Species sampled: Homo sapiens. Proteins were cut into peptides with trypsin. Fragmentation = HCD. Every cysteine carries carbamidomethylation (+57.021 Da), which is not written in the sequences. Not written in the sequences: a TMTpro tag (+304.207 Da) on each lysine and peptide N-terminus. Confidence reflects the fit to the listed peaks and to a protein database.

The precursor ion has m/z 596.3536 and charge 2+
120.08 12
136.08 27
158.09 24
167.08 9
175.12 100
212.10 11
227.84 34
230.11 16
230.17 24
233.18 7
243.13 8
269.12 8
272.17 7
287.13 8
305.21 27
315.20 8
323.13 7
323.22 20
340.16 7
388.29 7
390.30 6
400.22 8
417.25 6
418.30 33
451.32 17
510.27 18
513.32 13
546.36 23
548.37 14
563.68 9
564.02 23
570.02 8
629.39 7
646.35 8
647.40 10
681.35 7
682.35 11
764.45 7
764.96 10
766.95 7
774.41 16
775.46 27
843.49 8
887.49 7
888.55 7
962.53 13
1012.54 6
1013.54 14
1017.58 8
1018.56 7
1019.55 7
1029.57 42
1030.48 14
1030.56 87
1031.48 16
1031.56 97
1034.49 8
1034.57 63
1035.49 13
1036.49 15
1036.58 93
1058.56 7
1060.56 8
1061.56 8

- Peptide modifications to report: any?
  No modification to report.

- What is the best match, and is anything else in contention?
  LQTQLER
How sure: very high

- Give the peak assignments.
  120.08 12 ?
136.08 27 ?
158.09 24 y1-NH3
167.08 9 ?
175.12 100 y1
212.10 11 ?
227.84 34 ?
230.11 16 ?
230.17 24 ?
233.18 7 ?
243.13 8 ?
269.12 8 ?
272.17 7 ?
287.13 8 y2-NH3
305.21 27 tag ion
315.20 8 ?
323.13 7 ?
323.22 20 ?
340.16 7 ?
388.29 7 ?
390.30 6 a1
400.22 8 y3-NH3
417.25 6 y3
418.30 33 b1
451.32 17 ?
510.27 18 ?
513.32 13 ?
546.36 23 b2
548.37 14 ?
563.68 9 ?
564.02 23 ?
570.02 8 ?
629.39 7 b3-H2O
646.35 8 y5
647.40 10 b3
681.35 7 ?
682.35 11 ?
764.45 7 ?
764.96 10 ?
766.95 7 ?
774.41 16 y6
775.46 27 b4
843.49 8 ?
887.49 7 ?
888.55 7 b5
962.53 13 ?
1012.54 6 ?
1013.54 14 ?
1017.58 8 b6
1018.56 7 ?
1019.55 7 ?
1029.57 42 ?
1030.48 14 ?
1030.56 87 ?
1031.48 16 ?
1031.56 97 ?
1034.49 8 ?
1034.57 63 ?
1035.49 13 ?
1036.49 15 ?
1036.58 93 ?
1058.56 7 ?
1060.56 8 ?
1061.56 8 ?

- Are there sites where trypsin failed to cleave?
  No missed cleavages.

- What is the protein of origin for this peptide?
  Protein Daple (CCDC88C, Q9P219), residues 513 to 519.

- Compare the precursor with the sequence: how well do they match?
  Calculation gives m/z 596.3545, hence an error of -1.4 ppm.

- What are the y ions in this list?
  y1, y3, y5 and y6.